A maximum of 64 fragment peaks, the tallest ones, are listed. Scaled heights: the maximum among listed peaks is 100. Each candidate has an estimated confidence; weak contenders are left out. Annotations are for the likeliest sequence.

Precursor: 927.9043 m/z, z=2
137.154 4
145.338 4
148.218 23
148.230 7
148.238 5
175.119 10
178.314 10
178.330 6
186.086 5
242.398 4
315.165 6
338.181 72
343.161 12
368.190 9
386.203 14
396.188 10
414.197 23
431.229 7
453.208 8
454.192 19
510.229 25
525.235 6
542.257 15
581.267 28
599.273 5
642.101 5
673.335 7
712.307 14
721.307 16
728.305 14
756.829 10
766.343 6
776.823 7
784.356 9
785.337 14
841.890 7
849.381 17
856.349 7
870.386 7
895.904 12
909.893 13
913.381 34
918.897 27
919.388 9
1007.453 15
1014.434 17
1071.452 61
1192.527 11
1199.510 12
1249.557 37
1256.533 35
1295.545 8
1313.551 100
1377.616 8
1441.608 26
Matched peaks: y13 (1313.551); y2 (338.181); y10 (1071.452); y13-CH4SO (1249.557); y12 (1256.533); y8 (913.381); y5 (581.267); parent-H2O++ (918.897); y14 (1441.608); y4 (510.229); b5 (414.197); y8-CH4SO (849.381); y9 (1014.434); y14++ (721.307); y10-CH4SO (1007.453); b6 (542.257); y16++ (785.337); y14-H2O++ (712.307); y6 (728.305); a5 (386.203); parent-CH4SO++ (895.904); y11 (1199.510); b4 (343.161); y12-CH4SO (1192.527); b5-H2O (396.188); y1 (175.119); y15++ (756.829); b9 (784.356); parent-NH3++ (919.388); y14-CH4SO (1377.616); y13-H2O (1295.545); y3 (453.208); y16-NH3++ (776.823); y18++ (870.386); b9-H2O (766.343); a4 (315.165); b7 (599.273); internal QG (186.086)
Match: N[+0.9840]GLGAQGGQGTGQM[+15.9949]AGDYR
Confidence: firm
Not ruled out: none found
Mods: deamidation on N1 and oxidation on M14
Calculated monoisotopic mass: 1853.7962 Da
Matched intensity: 84%
Bonds covered: 16 of 18
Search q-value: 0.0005
Stretches of unproven order: G2-L3, G12-Q13

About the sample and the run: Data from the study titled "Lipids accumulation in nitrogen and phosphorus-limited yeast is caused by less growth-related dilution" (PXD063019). Species listed for the study: Yarrowia lipolytica and Rhodotorula toruloides. Sample details: strain: IFO0880; material: cells; method: label-free data-dependent acquisition, Orbitrap Fusion Lumos. Proteolysis: trypsin. Peptide fragmentation: HCD.